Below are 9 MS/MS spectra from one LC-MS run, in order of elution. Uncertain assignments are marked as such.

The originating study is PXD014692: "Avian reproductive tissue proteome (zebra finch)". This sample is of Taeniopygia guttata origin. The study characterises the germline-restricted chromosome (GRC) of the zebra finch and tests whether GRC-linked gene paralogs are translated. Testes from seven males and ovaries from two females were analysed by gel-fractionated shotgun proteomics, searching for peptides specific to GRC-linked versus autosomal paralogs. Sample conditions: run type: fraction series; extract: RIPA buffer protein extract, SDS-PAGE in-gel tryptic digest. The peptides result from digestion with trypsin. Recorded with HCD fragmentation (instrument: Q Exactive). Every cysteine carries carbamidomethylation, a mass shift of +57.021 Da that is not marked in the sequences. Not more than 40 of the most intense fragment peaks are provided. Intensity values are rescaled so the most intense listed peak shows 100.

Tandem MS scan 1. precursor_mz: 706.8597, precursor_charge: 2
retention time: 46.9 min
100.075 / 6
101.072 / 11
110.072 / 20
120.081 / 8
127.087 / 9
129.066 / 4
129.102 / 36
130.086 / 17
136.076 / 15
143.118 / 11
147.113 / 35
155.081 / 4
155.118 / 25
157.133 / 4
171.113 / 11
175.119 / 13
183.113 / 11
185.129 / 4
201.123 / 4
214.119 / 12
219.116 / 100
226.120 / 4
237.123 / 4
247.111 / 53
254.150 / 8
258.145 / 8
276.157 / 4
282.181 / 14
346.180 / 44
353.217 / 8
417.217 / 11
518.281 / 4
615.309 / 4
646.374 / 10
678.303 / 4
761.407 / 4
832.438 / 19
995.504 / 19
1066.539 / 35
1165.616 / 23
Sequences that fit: {"M[Oxidation]VVAYADKELEK selected as M+1": "99%"}
Chemical formula: C62H102N14O21S
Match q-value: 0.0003
Protein's organism: Taeniopygia guttata
Neutral mass: 1411.705 Da (M+1 peak)
Residues the ladder does not order: M1-V2, E9-L10
Peaks accounted for:
| m/z | ion |
|---|---|
| 129.102 | y1-H2O |
| 130.086 | y1-NH3 |
| 136.076 | immonium Y |
| 143.118 | int VA-CO |
| 147.113 | y1 |
| 171.113 | int VA |
| 183.113 | b2-CH4SO |
| 219.116 | a2 |
| 247.111 | b2 |
| 258.145 | y2-H2O |
| 276.157 | y2 |
| 282.181 | b3-CH4SO |
| 346.180 | b3 |
| 353.217 | b4-CH4SO |
| 417.217 | b4 |
| 518.281 | y4 |
| 646.374 | y5 |
| 761.407 | y6 |
| 832.438 | y7 |
| 995.504 | y8 |
| 1066.539 | y9 |
| 1165.616 | y10 |

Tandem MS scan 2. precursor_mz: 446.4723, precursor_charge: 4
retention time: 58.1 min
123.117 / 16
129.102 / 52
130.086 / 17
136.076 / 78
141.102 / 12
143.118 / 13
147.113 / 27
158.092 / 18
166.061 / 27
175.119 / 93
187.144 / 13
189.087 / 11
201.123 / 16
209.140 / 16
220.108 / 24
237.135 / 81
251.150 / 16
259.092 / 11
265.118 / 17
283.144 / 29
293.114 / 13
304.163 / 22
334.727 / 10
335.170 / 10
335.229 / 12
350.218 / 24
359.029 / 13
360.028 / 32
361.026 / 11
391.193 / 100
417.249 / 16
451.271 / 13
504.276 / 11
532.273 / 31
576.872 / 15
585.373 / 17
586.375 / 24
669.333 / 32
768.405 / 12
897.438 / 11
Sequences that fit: {"VHITLSTHDCGGLSER selected as M+1": "90%"}
Chemical formula: C73H120N24O26S
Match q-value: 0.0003
Protein's organism: Taeniopygia guttata
Neutral mass: 1781.860 Da (M+1 peak)
Residues the ladder does not order: V1-H2, L5-G12
Peaks accounted for:
| m/z | ion |
|---|---|
| 158.092 | y1-NH3 |
| 175.119 | y1 |
| 209.140 | a2 |
| 237.135 | b2 |
| 304.163 | y2 |
| 350.218 | b3 |
| 391.193 | y3 |
| 451.271 | b4 |
| 504.276 | y4 |

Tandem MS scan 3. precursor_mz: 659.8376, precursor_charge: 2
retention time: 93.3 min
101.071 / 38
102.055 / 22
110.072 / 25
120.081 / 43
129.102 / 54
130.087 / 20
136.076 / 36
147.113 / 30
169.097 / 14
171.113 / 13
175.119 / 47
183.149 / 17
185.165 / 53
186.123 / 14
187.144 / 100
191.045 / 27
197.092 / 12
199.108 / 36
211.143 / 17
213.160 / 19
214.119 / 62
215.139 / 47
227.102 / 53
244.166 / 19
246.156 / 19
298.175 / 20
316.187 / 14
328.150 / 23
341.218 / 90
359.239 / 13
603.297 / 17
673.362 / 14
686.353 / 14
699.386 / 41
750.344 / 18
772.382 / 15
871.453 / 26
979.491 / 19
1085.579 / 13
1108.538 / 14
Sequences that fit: unassigned
Neutral mass: 1317.661 Da

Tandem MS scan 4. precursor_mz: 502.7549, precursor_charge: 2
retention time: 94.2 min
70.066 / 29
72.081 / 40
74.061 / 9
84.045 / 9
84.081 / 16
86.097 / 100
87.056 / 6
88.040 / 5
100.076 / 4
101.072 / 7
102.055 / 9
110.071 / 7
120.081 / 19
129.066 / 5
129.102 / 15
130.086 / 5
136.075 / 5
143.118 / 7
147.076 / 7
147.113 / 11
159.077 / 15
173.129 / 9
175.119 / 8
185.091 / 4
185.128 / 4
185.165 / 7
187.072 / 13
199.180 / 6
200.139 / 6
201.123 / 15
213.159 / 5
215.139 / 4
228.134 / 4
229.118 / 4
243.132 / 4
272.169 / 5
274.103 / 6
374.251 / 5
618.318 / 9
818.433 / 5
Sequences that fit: {"DASLEDARK": "65%"}
Neutral mass: 1003.495 Da
Peaks accounted for:
| m/z | ion |
|---|---|
| 84.045 | immonium E-H2O |
| 84.081 | immonium K-NH3 |
| 86.097 | immonium L/I |
| 88.040 | a1 |
| 102.055 | immonium E |
| 129.102 | y1-H2O |
| 130.086 | y1-NH3 |
| 147.113 | y1 |
| 159.077 | a2 |
| 187.072 | b2 |
| 274.103 | b3 |
| 374.251 | y3 |
| 618.318 | y5 |
| 818.433 | y7 |

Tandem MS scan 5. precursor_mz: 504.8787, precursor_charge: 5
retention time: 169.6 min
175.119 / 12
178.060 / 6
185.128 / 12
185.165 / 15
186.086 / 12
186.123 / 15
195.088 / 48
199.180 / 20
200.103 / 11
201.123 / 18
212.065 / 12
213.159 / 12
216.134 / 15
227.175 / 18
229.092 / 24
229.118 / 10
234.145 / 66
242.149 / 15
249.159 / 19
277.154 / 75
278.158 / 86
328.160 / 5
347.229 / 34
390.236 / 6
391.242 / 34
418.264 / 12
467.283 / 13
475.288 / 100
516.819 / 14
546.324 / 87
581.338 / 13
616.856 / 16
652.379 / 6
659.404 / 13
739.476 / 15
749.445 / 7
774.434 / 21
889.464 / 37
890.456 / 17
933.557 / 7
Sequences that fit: {"GHGKKVAAALVEAANNVDDLAGALSK selected as M+1": "95%"}
Chemical formula: C108H183N33O36
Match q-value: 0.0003
Neutral mass: 2519.357 Da (M+1 peak)
Residues the ladder does not order: G1-H2, G3-A8, A9-L10, N15-V17, S25-K26
Peaks accounted for:
| m/z | ion |
|---|---|
| 185.128 | int AL |
| 185.165 | int LV-CO |
| 186.086 | int AN |
| 186.123 | int GK |
| 195.088 | b2 |
| 200.103 | int AGA |
| 201.123 | y4-NH3^2 |
| 213.159 | int LV |
| 216.134 | y2-H2O |
| 229.092 | int NN |
| 229.118 | int VE |
| 234.145 | y2 |
| 242.149 | int VAA |
| 328.160 | int NNV |
| 347.229 | y3 |
| 418.264 | y4 |
| 467.283 | b10^2 |
| 475.288 | y5 |
| 516.819 | b11^2 |
| 546.324 | y6 |
| 581.338 | b12^2 |
| 616.856 | b13^2 |
| 652.379 | b14^2 |
| 659.404 | y7 |
| 749.445 | b8 |
| 774.434 | y8 |
| 889.464 | y9 |
| 933.557 | b10 |

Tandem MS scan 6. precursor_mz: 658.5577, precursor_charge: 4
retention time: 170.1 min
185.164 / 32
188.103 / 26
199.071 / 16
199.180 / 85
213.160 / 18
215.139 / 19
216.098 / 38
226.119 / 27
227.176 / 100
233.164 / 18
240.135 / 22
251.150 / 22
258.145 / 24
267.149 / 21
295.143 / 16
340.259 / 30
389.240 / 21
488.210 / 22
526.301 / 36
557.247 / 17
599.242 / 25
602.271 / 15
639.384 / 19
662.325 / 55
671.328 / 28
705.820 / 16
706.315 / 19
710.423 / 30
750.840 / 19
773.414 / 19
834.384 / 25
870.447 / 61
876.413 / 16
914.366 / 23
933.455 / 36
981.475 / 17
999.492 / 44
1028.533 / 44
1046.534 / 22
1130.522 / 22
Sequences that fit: {"KPDRDDWEN[Deamidated]GLTAMECALHLEK selected as M+2": "85%"}
Chemical formula: C111H173N31O39S2
Protein's organism: Taeniopygia guttata
Neutral mass: 2630.202 Da (M+2 peak)
Residues the ladder does not order: P2-A13, L20-K22
Peaks accounted for:
| m/z | ion |
|---|---|
| 258.145 | y2-H2O |
| 389.240 | y3 |
| 526.301 | y4 |
| 599.242 | b10-NH3^2 |
| 639.384 | y5 |
| 705.820 | b12-H2O^2 |
| 706.315 | b12-NH3^2 |
| 710.423 | y6 |
| 834.384 | y21^3 |
| 870.447 | y7 |
| 981.475 | y8-H2O |
| 999.492 | y8 |
| 1130.522 | y9 |

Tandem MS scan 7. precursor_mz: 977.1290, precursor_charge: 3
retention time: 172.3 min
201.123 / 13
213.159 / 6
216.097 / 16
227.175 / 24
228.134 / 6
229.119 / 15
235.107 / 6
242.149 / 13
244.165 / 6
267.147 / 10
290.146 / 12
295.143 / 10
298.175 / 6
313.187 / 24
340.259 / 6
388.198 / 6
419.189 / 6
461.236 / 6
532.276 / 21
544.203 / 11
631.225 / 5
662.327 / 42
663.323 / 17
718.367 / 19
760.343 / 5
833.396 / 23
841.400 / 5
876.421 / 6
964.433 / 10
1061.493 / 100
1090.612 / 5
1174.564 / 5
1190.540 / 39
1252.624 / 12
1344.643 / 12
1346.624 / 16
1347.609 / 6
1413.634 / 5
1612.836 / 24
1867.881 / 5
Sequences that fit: {"AIQFADQLHEVNTDGVEPMDSVLEDR selected as M+1": "90%"}
Chemical formula: C124H194N34O46S
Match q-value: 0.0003
Protein's organism: Taeniopygia guttata
Neutral mass: 2928.365 Da (M+1 peak)
Residues the ladder does not order: A1-Q3, F4-V11, N12-D14, G15-V16, S21-V22, D25-R26
Peaks accounted for:
| m/z | ion |
|---|---|
| 201.123 | int EV-CO |
| 213.159 | int VL |
| 216.097 | int NT |
| 229.119 | int EV |
| 242.149 | int IQ |
| 290.146 | y2 |
| 313.187 | b3 |
| 419.189 | y3 |
| 532.276 | y4 |
| 718.367 | y6 |
| 833.396 | y7 |
| 964.433 | y8 |
| 1061.493 | y9 |
| 1190.540 | y10 |
| 1252.624 | b11 |
| 1346.624 | y12 |
| 1867.881 | b17 |

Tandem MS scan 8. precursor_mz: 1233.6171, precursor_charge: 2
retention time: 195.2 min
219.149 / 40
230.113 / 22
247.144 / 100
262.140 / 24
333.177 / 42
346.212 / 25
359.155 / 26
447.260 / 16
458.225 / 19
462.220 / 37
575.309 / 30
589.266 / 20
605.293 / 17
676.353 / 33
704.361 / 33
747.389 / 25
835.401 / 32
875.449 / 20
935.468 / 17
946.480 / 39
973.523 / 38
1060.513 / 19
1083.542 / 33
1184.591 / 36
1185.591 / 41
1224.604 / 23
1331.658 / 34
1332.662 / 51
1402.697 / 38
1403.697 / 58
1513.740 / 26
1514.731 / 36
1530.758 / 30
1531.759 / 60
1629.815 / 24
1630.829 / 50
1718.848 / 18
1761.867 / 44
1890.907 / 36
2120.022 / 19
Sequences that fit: {"VFVTQEMVQ[Deamidated]AFTHAQATLEADK selected as M+1": "50%", "VFVTQEMVQAFTHAQATLEADK selected as M+2": "40%"}
Protein's organism: Taeniopygia guttata
Neutral mass: 2465.220 Da (M+1 peak)
Peaks accounted for for the leading candidate:
| m/z | ion |
|---|---|
| 219.149 | a2 |
| 230.113 | int TQ |
| 247.144 | b2 |
| 262.140 | y2 |
| 333.177 | y3 |
| 346.212 | b3 |
| 359.155 | int TQE |
| 447.260 | b4 |
| 458.225 | int VTQE |
| 462.220 | y4 |
| 676.353 | y6 |
| 704.361 | b6 |
| 747.389 | y7 |
| 835.401 | b7 |
| 875.449 | y8 |
| 946.480 | y9 |
| 1083.542 | y10 |
| 1184.591 | y11 |
| 1185.591 | y11 M+1 |
| 1331.658 | y12 |
| 1332.662 | y12 M+1 |
| 1402.697 | y13 |
| 1403.697 | y13 M+1 |
| 1513.740 | y14-H2O |
| 1514.731 | y14-H2O M+1 |
| 1890.907 | b17 |

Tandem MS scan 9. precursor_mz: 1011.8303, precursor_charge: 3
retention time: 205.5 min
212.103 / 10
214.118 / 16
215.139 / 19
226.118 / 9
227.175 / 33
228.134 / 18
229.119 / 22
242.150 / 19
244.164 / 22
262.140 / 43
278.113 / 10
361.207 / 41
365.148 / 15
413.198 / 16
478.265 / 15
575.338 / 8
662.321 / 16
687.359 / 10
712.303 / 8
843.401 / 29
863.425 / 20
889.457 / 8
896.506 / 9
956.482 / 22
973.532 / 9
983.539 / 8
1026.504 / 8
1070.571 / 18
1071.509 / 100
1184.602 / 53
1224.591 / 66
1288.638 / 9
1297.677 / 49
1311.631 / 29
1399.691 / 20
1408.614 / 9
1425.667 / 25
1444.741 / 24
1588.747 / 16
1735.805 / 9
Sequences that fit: {"HFTNETLLDILFYNSPTYCQTIVDK selected as M+1": "99%"}
Chemical formula: C138H206N32O43S
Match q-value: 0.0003
Protein's organism: Taeniopygia guttata
Neutral mass: 3032.469 Da (M+1 peak)
Residues the ladder does not order: H1-L7, P16-T17, C19-Q20, T21-I22, D24-K25
Peaks accounted for:
| m/z | ion |
|---|---|
| 215.139 | int TL |
| 227.175 | int LL |
| 229.119 | int LD |
| 262.140 | y2 |
| 278.113 | int YN |
| 361.207 | y3 |
| 365.148 | int YNS |
| 413.198 | b7-H2O^2 |
| 575.338 | y5 |
| 712.303 | b6-H2O |
| 843.401 | b7 |
| 863.425 | y7 |
| 956.482 | b8 |
| 1026.504 | y8 |
| 1071.509 | b9 |
| 1184.602 | b10 |
| 1224.591 | y10 |
| 1297.677 | b11 |
| 1311.631 | y11 |
| 1425.667 | y12 |
| 1444.741 | b12 |
| 1588.747 | y13 |
| 1735.805 | y14 |